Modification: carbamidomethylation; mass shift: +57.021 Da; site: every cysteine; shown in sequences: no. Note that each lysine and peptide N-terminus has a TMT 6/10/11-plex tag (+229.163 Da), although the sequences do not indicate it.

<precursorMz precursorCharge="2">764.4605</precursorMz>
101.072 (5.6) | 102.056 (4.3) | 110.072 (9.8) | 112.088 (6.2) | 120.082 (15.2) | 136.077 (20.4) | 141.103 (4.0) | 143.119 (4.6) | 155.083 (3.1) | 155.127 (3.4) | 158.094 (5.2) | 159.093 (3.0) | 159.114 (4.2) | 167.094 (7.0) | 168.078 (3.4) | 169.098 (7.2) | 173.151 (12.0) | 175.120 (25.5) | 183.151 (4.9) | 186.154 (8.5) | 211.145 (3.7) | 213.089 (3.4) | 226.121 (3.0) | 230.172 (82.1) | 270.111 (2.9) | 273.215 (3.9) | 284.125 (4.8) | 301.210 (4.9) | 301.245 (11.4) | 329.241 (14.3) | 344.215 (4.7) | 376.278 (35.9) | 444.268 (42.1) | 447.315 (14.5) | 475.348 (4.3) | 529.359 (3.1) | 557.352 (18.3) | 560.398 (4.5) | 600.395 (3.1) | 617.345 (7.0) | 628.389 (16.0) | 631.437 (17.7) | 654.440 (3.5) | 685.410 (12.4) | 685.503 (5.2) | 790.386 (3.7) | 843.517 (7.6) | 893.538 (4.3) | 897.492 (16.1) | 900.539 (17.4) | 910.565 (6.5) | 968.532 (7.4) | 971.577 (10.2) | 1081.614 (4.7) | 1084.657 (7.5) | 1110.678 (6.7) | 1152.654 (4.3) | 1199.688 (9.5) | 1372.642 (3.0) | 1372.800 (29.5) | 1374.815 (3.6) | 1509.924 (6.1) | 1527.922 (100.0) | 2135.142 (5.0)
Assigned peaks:
- 1527.922: parent+
- 230.172: cleaved tag
- 444.268: b(2)+
- 376.278: y(1)+
- 557.352: b(3)+
- 631.437: y(4)+
- 900.539: y(7)+
- 897.492: b(7)+
- 628.389: b(4)+
- 447.315: y(2)+
- 329.241: b(1)+
- 685.410: b(5)+
- 301.245: a(1)+
- 971.577: y(8)+
- 1199.688: y(10)+
- 843.517: y(6)+
- 1084.657: y(9)+
- 968.532: b(8)+
- 284.125: internal PDA
- 1081.614: b(9)+
- 560.398: y(3)+
- 1152.654: b(10)+
- 600.395: a(4)+
- 529.359: a(3)+
- 226.121: internal AGP
- 270.111: internal GPD
Likeliest peptide: VDLAGPDALAK
How sure: firm
PTMs: only the fixed ones
Formula: C63[13C]8H120N14[15N]2O20
Calculated monoisotopic mass: 1526.9074 Da
Error: -0.6 ppm
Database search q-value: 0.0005
Protein: Alpha/beta hydrolase (H16_B0209, Q0K4R4)
Protein positions: 139-149
Neutral mass: 1526.906 Da
Order not fixed by the main ion series: P6-D7

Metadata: The sample is from Cupriavidus necator H16. The sample: strain: H16; material: cells. The proteins had been digested by trypsin. Note that the instrument was Q Exactive. Charge deconvolution was applied to those fragments whose charge was readable.